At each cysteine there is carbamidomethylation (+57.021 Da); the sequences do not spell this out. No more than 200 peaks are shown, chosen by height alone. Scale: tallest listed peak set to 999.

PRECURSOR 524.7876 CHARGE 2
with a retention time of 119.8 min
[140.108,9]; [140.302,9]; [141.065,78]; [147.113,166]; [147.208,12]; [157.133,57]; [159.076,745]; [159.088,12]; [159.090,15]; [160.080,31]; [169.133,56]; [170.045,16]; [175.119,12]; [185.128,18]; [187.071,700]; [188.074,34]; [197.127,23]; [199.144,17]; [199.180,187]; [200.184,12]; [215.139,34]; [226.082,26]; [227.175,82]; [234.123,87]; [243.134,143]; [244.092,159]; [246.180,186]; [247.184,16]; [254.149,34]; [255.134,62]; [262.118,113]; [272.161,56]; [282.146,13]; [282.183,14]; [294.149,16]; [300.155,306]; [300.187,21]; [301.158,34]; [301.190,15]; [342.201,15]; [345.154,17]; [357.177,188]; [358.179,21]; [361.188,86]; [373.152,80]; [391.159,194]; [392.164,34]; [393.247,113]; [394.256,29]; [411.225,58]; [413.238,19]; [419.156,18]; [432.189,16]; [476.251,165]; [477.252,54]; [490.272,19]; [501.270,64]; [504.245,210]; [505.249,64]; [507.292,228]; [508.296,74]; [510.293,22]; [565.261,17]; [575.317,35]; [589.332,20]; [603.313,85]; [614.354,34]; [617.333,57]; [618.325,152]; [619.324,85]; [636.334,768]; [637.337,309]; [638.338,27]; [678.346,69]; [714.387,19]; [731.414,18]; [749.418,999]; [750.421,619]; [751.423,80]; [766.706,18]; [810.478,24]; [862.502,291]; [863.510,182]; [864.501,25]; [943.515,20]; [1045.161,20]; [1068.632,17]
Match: DALLENFVK
Estimated probability: 99%
Theoretical neutral mass: 1047.5601 Da; Mass error: +0.6 ppm; Backbone bonds with an ion: 7 of 8; Protein: Uncharacterized protein (Bd3604, Q6MHE5); Measured neutral mass: 1047.561 Da; Residues whose order the peaks leave open: D1-A2
Matched peaks: 749.42: y_6, 636.33: y_5, 159.08: a_2, 187.07: b_2, 750.42: y_6 isotope, 637.34: y_5 isotope, 300.16: b_3, 862.50: y_7, 507.29: y_4, 504.25: int. LENF, 391.16: int. ENF, 357.18: int. LEN, 199.18: int. LL-CO, 246.18: y_2, 863.51: y_7 isotope, 147.11: y_1, 244.09: int. EN, 618.33: y_5-H2O, 243.13: int. LE, 393.25: y_3, 262.12: int. NF, 234.12: int. NF-CO, 361.19: int. NFV, 619.32: y_5-H2O isotope, 227.18: int. LL, 751.42: y_6 2nd isotope, 373.15: int. ENF-H2O, 508.30: y_4 isotope, 505.25: int. LENF isotope, 157.13: int. AL-CO, 272.16: a_3, 301.16: b_3 isotope, 215.14: int. LE-CO, 392.16: int. ENF isotope, 254.15: y_4^2, 188.07: b_2 isotope, 160.08: a_2 isotope, 638.34: y_5 2nd isotope, 226.08: int. EN-H2O, 358.18: int. LEN isotope, 413.24: b_4, 731.41: y_6-H2O, 185.13: int. AL, 247.18: y_2 isotope, 282.15: b_3-H2O, 200.18: int. LL-CO isotope

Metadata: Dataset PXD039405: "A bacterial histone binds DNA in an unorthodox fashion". The sample: organism: Bdellovibrio bacteriovorus; material: cells; extract: whole cell extract; method: Q Exactive, HCD, 120 min gradient. Cleavage enzyme: trypsin. Fragmentation used: HCD.